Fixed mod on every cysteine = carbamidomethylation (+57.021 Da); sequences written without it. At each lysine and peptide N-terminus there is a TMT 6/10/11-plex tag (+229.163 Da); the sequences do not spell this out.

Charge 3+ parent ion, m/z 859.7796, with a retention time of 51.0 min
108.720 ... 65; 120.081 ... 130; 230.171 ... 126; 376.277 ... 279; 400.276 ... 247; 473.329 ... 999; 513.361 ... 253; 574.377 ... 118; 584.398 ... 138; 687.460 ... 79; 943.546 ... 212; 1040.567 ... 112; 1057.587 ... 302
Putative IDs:
1. AVLASGTNNPENEGFCLTPK, 90%
Calculated monoisotopic mass: 2576.3310 Da
Precursor error: -5.5 ppm
Bond coverage: 9 of 19
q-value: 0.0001
Observed mass: 2576.317 Da
Order not fixed by the main ion series: A1-V2, S5-N8, P10-C16
Identified fragments: y1+ 376.277, y2+ 473.329, y3+ 574.377, y4+ 687.460, b2+ 400.276, b3+ 513.361, b4+ 584.398, b8+ 943.546, b9+ 1057.587, b9-NH3+ 1040.567, immonium F 120.081, whole tag 230.171

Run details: The analysed material came from Danio rerio. Digestion protease: trypsin. MS/MS acquired on Q Exactive.